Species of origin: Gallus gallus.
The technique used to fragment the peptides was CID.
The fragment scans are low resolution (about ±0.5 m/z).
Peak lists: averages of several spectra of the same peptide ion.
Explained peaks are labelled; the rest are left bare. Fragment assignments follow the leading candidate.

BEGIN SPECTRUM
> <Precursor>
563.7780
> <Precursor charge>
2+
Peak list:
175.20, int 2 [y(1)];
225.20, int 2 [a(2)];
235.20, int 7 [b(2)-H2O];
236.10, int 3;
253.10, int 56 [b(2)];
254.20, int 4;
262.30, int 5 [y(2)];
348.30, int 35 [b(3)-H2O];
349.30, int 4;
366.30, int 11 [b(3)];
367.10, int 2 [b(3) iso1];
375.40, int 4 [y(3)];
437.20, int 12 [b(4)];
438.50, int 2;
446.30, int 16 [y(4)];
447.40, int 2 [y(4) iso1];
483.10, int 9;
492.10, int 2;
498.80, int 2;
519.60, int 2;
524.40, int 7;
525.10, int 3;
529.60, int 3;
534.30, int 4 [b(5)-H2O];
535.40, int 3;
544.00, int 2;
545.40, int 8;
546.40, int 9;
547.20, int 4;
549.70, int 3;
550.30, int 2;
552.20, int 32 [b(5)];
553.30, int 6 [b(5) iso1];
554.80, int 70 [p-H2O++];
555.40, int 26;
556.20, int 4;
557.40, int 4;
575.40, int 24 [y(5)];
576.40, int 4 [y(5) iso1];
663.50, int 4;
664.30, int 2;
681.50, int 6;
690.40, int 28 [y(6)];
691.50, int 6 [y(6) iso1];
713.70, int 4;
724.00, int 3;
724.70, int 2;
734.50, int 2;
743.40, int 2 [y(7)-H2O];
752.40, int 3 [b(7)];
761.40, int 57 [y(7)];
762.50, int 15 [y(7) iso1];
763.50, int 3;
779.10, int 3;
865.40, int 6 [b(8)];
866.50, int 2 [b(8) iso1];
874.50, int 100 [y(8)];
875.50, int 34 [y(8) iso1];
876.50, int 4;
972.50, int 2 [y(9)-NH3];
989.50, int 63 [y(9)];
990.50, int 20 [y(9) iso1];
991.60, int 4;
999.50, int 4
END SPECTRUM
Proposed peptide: HDLADEAISR
Assignment confidence: very strong
PTMs: none
Matched intensity: 81%
Protein's organism: Gallus gallus
Order not shown by the fragments: none